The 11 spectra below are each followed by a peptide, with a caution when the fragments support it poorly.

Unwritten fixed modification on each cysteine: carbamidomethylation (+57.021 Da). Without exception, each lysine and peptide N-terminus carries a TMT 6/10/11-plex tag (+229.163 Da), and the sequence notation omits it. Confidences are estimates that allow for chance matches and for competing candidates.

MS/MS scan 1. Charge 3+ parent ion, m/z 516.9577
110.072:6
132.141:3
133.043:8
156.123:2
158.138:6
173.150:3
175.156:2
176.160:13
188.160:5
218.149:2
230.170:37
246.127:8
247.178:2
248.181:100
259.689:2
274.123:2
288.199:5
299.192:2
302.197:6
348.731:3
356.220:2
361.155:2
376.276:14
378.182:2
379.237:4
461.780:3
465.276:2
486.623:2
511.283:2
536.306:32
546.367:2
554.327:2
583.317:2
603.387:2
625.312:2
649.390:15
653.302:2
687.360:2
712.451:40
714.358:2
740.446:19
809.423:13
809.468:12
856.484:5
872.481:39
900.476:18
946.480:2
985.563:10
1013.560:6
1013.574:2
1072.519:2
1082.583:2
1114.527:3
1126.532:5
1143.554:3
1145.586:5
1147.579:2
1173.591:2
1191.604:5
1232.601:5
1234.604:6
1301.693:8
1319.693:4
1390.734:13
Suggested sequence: NLWEQICK [0.80]
Assignments:
133.043  imm C(cam)
230.170  cleaved tag
376.276  y1
511.283  p-17^3+
536.306  y2
649.390  y3
872.481  a5
900.476  b5
985.563  a6
1013.560  b6
1173.591  b7

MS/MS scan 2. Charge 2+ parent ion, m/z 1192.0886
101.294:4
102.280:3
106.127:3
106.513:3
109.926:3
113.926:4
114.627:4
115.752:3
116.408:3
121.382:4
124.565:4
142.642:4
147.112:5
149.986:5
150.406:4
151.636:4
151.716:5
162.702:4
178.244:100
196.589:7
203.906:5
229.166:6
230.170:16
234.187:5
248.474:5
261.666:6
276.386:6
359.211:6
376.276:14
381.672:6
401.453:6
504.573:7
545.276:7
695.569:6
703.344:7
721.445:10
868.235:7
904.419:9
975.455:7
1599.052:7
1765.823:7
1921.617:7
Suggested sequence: EGESASNATETSGPDMTIK [0.90]
Molecular formula: C92[13C]8H165N23[15N]2O39S | Organism: Homo sapiens
Assignments:
230.170  cleaved tag
359.211  b1
376.276  y1
545.276  b3
703.344  b5
721.445  y4
904.419  b7
975.455  b8

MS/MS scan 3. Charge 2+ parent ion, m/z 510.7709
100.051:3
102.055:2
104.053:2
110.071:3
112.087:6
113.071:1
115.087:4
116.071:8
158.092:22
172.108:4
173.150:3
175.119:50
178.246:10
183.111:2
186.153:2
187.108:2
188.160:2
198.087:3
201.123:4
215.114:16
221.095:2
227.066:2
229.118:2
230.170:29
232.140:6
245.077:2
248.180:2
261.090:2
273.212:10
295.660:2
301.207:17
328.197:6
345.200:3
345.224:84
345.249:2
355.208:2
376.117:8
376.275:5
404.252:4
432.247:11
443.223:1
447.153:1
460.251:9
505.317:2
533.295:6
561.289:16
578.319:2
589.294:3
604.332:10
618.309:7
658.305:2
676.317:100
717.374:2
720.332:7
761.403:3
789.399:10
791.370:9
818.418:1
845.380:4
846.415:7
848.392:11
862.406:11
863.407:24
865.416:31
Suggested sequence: AMEDLGR [0.99]
Molecular formula: C39[13C]4H74N11[15N]O14S | Organism: Homo sapiens
Assignments:
102.055  imm E
104.053  imm M
112.087  imm R-17
158.092  y1-17
175.119  y1
201.123  internal DL-28
215.114  y2-17
227.066  internal ED-18
229.118  internal DL
230.170  cleaved tag
232.140  y2
245.077  internal ED
261.090  internal ME
273.212  a1
301.207  b1
328.197  y3-17
345.224  y3
376.117  internal MED
404.252  a2
432.247  b2
443.223  y4-17
460.251  y4
533.295  a3
561.289  b3
589.294  y5
658.305  b4-18
676.317  b4
720.332  y6
761.403  a5
789.399  b5
846.415  b6

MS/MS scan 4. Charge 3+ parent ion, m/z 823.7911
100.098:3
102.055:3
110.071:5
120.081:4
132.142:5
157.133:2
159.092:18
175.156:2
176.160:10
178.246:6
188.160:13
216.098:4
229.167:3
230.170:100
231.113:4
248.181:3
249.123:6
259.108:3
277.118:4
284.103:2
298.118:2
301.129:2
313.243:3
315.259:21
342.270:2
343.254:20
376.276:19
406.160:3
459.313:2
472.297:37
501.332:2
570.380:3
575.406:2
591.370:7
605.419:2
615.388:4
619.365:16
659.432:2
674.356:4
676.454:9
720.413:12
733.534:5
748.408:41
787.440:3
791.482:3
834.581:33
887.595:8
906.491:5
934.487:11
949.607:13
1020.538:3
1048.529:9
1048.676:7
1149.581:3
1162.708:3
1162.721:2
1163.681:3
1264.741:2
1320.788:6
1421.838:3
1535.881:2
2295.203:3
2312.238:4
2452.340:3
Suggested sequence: IEFEWNTGTNVDTKK [0.99]
Molecular formula: C103[13C]12H180N23[15N]3O33 | Organism: Homo sapiens
Assignments:
102.055  imm E
120.081  imm F
159.092  imm W
216.098  internal NT
230.170  cleaved tag
249.123  internal EF-28
259.108  internal EF-18
277.118  internal EF
301.129  internal WN
315.259  a1
343.254  b1
376.276  y1
406.160  internal EFE
459.313  internal TK
472.297  b2
591.370  a3
619.365  b3
720.413  a4
733.534  y2
748.408  b4
834.581  y3
906.491  a5
934.487  b5
949.607  y4
1020.538  a6
1048.529  b6
1048.676  y5
1149.581  b7
1162.721  y6
1320.788  y8
1421.838  y9
1535.881  y10

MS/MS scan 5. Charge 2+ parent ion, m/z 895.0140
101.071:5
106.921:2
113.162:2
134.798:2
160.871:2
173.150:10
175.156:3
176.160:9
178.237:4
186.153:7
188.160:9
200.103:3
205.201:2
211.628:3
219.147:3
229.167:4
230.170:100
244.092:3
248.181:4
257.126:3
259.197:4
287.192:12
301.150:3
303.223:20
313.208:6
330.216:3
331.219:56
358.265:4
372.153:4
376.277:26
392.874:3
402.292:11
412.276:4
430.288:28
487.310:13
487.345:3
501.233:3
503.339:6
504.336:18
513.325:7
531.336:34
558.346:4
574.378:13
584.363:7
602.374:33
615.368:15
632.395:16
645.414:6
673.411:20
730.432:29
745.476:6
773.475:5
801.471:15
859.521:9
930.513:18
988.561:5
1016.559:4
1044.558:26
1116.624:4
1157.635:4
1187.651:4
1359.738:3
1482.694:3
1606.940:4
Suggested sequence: TVTAAGAENIQQK [0.99]
Molecular formula: C71[13C]8H135N19[15N]2O25 | Organism: Homo sapiens
Assignments:
101.071  imm Q
200.103  internal AAG
230.170  cleaved tag
244.092  internal EN
257.126  internal QQ
301.150  internal TAAG
303.223  a1
331.219  b1
358.265  y1-18
372.153  internal GAEN
376.277  y1
402.292  a2
412.276  b2-18
430.288  b2
487.310  y2-17
503.339  a3
504.336  y2
513.325  b3-18
531.336  b3
574.378  a4
584.363  b4-18
602.374  b4
615.368  y3-17
632.395  y3
645.414  a5
673.411  b5
730.432  b6
745.476  y4
773.475  a7
801.471  b7
859.521  y5
930.513  b8
988.561  y6
1016.559  a9
1044.558  b9
1116.624  y8
1157.635  b10
1187.651  y9
1359.738  y11

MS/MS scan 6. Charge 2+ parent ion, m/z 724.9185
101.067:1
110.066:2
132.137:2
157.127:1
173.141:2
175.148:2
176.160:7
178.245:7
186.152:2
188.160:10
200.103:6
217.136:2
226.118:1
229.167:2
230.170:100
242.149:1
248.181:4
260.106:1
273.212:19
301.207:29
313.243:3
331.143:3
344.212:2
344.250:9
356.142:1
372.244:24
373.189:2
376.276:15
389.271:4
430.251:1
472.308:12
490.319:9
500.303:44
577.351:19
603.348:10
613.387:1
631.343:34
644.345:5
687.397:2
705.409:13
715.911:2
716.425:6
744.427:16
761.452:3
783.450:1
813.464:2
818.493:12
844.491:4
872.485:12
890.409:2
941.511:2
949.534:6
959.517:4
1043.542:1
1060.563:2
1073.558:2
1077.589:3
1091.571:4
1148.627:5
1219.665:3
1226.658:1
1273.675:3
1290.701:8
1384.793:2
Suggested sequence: AAQMLQSNK [0.99]
Molecular formula: C56[13C]8H111N15[15N]2O18S | Organism: Homo sapiens
Assignments:
200.103  internal AQ
230.170  cleaved tag
242.149  internal LQ
260.106  internal QM
273.212  a1
301.207  b1
331.143  internal AQM
344.250  a2
372.244  b2
373.189  internal QML
376.276  y1
472.308  a3
490.319  y2
500.303  b3
577.351  y3
603.348  a4
631.343  b4
687.397  y4-18
705.409  y4
715.911  p-18^2+
744.427  b5
818.493  y5
844.491  a6
872.485  b6
941.511  b7-18
949.534  y6
959.517  b7
1060.563  y7-17
1073.558  b8
1077.589  y7
1148.627  y8

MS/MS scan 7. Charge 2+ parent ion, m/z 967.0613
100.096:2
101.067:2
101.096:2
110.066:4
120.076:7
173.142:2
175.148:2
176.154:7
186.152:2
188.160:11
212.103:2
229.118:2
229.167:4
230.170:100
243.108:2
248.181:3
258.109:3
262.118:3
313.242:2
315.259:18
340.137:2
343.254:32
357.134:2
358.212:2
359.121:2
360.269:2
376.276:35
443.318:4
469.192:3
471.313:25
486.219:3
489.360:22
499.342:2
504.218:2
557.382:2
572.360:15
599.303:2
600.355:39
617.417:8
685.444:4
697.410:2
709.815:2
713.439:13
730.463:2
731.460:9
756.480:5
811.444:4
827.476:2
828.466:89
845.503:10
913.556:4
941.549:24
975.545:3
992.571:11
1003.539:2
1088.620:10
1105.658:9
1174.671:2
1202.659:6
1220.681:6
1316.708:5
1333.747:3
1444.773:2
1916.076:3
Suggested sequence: LQEIDIFNNQLK [0.99]
Molecular formula: C82[13C]8H147N19[15N]2O25 | Organism: Homo sapiens
Assignments:
229.118  internal ID
230.170  cleaved tag
243.108  internal NQ
258.109  internal QE
262.118  internal FN
315.259  a1
343.254  b1
376.276  y1
443.318  a2
471.313  b2
486.219  internal QEID
489.360  y2
504.218  internal FNNQ
572.360  a3
600.355  b3
617.417  y3
685.444  a4
713.439  b4
731.460  y4
811.444  b5-17
828.466  b5
845.503  y5
913.556  a6
941.549  b6
975.545  y6-17
992.571  y6
1088.620  b7
1105.658  y7
1174.671  a8
1202.659  b8
1220.681  y8
1316.708  b9
1444.773  b10

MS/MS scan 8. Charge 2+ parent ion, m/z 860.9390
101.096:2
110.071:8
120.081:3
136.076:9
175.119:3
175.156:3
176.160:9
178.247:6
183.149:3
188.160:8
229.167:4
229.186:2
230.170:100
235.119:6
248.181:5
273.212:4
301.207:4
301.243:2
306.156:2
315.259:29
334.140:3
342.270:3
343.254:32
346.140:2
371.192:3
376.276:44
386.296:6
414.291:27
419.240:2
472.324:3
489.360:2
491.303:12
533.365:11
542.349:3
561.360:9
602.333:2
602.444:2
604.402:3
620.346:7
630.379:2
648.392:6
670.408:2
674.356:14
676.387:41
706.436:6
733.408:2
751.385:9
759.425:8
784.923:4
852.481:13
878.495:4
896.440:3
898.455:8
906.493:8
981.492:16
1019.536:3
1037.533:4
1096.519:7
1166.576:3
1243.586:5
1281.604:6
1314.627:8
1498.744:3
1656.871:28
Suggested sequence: IAFDM[Oxidation]FMEDK [0.99]
Molecular formula: C72[13C]8H123N13[15N]2O22S2 | Organism: Homo sapiens
Assignments:
120.081  imm F
230.170  cleaved tag
315.259  a1
334.140  internal AFD
343.254  b1
376.276  y1
386.296  a2
414.291  b2
491.303  y2
533.365  a3
561.360  b3
602.333  y3-18
620.346  y3
648.392  a4
676.387  b4
751.385  y4
759.425  b5-64
898.455  y5
906.493  b6-64
981.492  y6-64
1037.533  b7-64
1096.519  y7-64
1166.576  b8-64
1243.586  y8-64
1281.604  b9-64
1314.627  y9-64

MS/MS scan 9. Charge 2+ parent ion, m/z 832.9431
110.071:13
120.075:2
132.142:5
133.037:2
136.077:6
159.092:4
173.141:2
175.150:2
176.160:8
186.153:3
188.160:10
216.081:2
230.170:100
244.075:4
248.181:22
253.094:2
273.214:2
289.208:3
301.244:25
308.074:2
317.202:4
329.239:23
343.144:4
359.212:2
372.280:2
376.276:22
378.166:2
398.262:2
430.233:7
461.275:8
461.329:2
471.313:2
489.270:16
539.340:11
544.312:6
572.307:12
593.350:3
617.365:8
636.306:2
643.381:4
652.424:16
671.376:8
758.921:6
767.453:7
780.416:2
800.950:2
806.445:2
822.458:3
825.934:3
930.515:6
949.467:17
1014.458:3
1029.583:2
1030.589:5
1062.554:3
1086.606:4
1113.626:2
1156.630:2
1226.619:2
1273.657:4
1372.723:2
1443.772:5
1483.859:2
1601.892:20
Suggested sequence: VCM[Oxidation]VYDLYK [0.99]
Molecular formula: C70[13C]8H123N13[15N]2O20S2 | Organism: Homo sapiens
Assignments:
136.077  imm Y
230.170  cleaved tag
301.244  a1
329.239  b1
376.276  y1
378.166  internal VYD
461.275  a2
489.270  b2
539.340  y2
572.307  b3-64
636.306  b3
652.424  y3
671.376  b4-64
767.453  y4
800.950  p-64^2+
930.515  y5
949.467  b6-64
1029.583  y6
1062.554  b7-64

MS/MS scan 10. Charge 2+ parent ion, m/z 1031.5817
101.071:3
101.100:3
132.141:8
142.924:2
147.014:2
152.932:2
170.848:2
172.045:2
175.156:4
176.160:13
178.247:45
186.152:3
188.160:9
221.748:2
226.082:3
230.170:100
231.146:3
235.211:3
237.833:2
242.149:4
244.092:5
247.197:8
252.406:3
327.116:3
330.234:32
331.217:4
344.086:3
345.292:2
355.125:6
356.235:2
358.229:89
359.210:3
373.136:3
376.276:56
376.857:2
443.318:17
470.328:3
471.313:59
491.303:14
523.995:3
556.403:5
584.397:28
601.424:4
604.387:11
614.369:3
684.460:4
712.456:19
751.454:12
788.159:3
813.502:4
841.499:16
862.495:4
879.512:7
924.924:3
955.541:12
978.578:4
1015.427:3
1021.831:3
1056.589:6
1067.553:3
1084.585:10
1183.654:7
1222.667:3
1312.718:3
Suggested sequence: QLLQENEVQFLDK [0.99]
Molecular formula: C87[13C]8H154N20[15N]2O28 | Organism: Homo sapiens
Assignments:
101.071  imm Q
226.082  internal EN-18
230.170  cleaved tag
242.149  internal LQ
244.092  internal EN
330.234  a1
355.125  internal ENE-18
358.229  b1
373.136  internal ENE
376.276  y1
443.318  a2
471.313  b2
491.303  y2
556.403  a3
584.397  b3
604.387  y3
684.460  a4
712.456  b4
751.454  y4
813.502  a5
841.499  b5
862.495  y5-17
879.512  y5
955.541  b6
978.578  y6
1056.589  a7
1067.553  b7-17
1084.585  b7
1183.654  b8

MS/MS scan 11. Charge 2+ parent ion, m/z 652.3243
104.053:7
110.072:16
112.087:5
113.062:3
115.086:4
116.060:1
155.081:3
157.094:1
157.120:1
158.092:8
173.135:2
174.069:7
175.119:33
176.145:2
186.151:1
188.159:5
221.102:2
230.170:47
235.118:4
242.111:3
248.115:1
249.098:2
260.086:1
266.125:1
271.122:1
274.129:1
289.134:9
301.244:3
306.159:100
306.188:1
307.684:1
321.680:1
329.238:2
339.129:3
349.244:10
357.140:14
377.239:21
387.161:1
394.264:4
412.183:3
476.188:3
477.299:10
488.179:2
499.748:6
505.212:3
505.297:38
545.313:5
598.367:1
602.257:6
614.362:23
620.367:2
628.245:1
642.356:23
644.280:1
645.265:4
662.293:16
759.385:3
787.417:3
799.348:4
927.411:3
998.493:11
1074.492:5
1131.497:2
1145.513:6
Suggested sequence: FQHPGSDMR [0.98]
Molecular formula: C53[13C]4H87N16[15N]O16S | Organism: Homo sapiens
Assignments:
104.053  imm M
110.072  imm H
112.087  imm R-17
155.081  internal PG
158.092  y1-17
175.119  y1
230.170  cleaved tag
235.118  internal HP
242.111  internal PGS
260.086  internal GSD
266.125  internal QH
289.134  y2-17
306.159  y2
349.244  a1
357.140  internal PGSD
377.239  b1
477.299  a2
488.179  internal PGSDM
499.748  b7^2+
505.297  b2
614.362  a3
642.356  b3
644.280  y6-18
645.265  y6-17
662.293  y6
799.348  y7
927.411  y8
998.493  b7

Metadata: Sample organism: Homo sapiens. Cleaved with trypsin. Instrument: Q Exactive.